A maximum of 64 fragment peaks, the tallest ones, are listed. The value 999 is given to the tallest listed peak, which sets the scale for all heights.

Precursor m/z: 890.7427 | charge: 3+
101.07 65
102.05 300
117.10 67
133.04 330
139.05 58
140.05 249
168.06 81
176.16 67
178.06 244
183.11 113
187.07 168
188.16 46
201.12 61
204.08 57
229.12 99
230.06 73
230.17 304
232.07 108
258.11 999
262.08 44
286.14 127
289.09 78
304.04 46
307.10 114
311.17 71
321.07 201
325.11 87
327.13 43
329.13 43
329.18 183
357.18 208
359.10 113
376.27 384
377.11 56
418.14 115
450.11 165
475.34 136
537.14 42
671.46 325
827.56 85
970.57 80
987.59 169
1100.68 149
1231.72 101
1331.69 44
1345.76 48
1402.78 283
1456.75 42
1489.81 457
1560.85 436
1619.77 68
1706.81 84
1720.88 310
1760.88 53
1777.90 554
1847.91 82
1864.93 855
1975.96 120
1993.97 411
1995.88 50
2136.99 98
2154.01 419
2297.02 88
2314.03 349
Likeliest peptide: AGEVC(+57.02)C(+57.02)ESGC(+57.02)ASGNMIC(+57.02)RPVVK(+229.16)
Reliability: 99%
Runners-up: -
Molecular formula: C103[13C]4H181N32[15N]O36S5; Explained intensity: 84%; Bond coverage: 18 of 21; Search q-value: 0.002; Protein: Uncharacterized protein (NEMVEDRAFT_v1g207973, A7S7G4); Location: 42-63; Species: Nematostella vectensis; Measured neutral mass: 2669.206 Da; Order taken from the database: A1-E3, P19-V20
Assigned peaks: a2 101.07, E immonium 102.05, C(cam) immonium 133.04, internal GE 187.07, internal EV-28 201.12, internal C(+57.02)A-28 204.08, internal EV 229.12, intact tag 230.17, internal C(+57.02)A 232.07, b3 258.11, internal GEV 286.14, internal GC(+57.02)A 289.09, internal C(+57.02)C(+57.02) 321.07, a4 329.18, b4 357.18, internal C(+57.02)ES-18 359.10, y1 376.27, internal C(+57.02)ES 377.11, internal C(+57.02)C(+57.02)E 450.11, y2 475.34, internal C(+57.02)C(+57.02)ES 537.14, y4 671.46, y5 827.56, y6-17 970.57, y6 987.59, y7 1100.68, y8 1231.72, y9 1345.76, y10 1402.78, y11 1489.81, y12 1560.85, y13 1720.88, y14-17 1760.88, y14 1777.90, y15-17 1847.91, y15 1864.93, y16-18 1975.96, y16 1993.97, y17-17 2136.99, y17 2154.01, y18-17 2297.02, y18 2314.03

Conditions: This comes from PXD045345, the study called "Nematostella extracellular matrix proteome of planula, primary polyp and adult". Material from Nematostella vectensis was analysed. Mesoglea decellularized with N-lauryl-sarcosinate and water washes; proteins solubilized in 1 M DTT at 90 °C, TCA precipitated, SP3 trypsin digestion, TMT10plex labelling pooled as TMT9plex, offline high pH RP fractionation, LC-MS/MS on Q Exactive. Sample conditions: material: decellularized mesoglea (extracellular matrix). Digestion of the proteins employed trypsin. MS used: Q Exactive.